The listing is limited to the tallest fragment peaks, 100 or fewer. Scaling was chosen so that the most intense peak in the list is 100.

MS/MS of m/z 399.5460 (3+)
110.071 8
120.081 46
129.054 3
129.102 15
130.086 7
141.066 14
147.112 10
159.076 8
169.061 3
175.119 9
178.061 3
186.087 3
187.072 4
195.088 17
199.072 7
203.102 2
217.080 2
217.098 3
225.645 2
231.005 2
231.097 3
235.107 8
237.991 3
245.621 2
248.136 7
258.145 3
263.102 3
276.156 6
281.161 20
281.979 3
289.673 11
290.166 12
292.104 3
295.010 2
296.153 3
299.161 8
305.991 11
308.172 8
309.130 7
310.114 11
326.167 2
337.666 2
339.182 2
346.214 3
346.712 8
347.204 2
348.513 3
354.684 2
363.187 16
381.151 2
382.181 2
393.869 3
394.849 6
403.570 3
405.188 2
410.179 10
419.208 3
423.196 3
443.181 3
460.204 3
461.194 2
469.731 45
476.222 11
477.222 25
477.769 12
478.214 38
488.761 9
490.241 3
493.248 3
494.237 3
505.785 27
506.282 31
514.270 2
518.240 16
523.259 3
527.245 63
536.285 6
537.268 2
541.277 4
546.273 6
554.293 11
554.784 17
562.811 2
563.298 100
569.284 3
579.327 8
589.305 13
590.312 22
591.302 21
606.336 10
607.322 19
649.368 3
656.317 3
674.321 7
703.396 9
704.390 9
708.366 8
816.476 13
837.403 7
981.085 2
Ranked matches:
1) AN[Deamidated]GHLLLNSEK 0.85
2) ANGHLLLN[Deamidated]SEK 0.10
PTMs: deamidation on N2; Molecular formula: C51H85N15O18; Precursor mass error: -2.9 ppm; Taxon: Homo sapiens; Order not shown by the fragments: G3-H4
Matched peaks (first sequence): y1 147.11, y2 276.16, y3 363.19, y4 477.22, y5 590.31, y6 703.40, y7 816.48, y9 2+ 505.79, y10 2+ 563.30, b2 187.07, b4 381.15, b5 494.24, b6 607.32, y1-H2O 129.10, y1-NH3 130.09, y2-H2O 258.15, y4-NH3 460.20, y10-H2O 2+ 554.29, y10-NH3 2+ 554.78, b2-H2O 169.06, b5-H2O 476.22, b6-H2O 589.31, a2 159.08, a6 579.33, precursor-NH3 3+ 393.87, internal GHL 308.17, internal N[Deamidated]GH 310.11, internal N[Deamidated]GHL 423.20, H immonium 110.07, y9 2+ isotope 506.28

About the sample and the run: Sample source (organism): Homo sapiens. Digestion was done with trypsin. Peptide fragmentation: HCD.